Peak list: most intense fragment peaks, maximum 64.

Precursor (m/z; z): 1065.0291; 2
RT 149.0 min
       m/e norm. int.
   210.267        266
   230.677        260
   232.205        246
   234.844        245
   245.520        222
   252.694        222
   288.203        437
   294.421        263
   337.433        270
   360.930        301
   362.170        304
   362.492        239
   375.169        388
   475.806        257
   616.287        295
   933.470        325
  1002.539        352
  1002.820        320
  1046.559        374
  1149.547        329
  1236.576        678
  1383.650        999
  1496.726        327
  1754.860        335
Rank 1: VFDTGLLFSTDSATLNANSR
Confidence in the match: 0.90
Mods: none | Elemental formula: C92H145N25O33 | Theoretical neutral mass: 2128.0437 Da | Precursor mass error: -0.0 ppm | Matched intensity: 36% | Bonds covered: 6 of 19 | Source protein: OmpA family protein (CT1353, Q8KCR0) | Protein positions: 107-126 | Organism: Chlorobaculum tepidum | Neutral mass: 2128.044 Da
Ion assignments:
1383.650: y13
1236.576: y12
1149.547: y11
1496.726: y14
933.470: y9
362.170: b3

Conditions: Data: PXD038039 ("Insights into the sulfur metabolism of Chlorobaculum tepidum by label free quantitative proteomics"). Derived from Chlorobaculum tepidum TLS. The sample: material: whole cell lysate; time: 40 hours post incubation. Proteins were cut into peptides with trypsin. The experiment used HCD for fragmentation.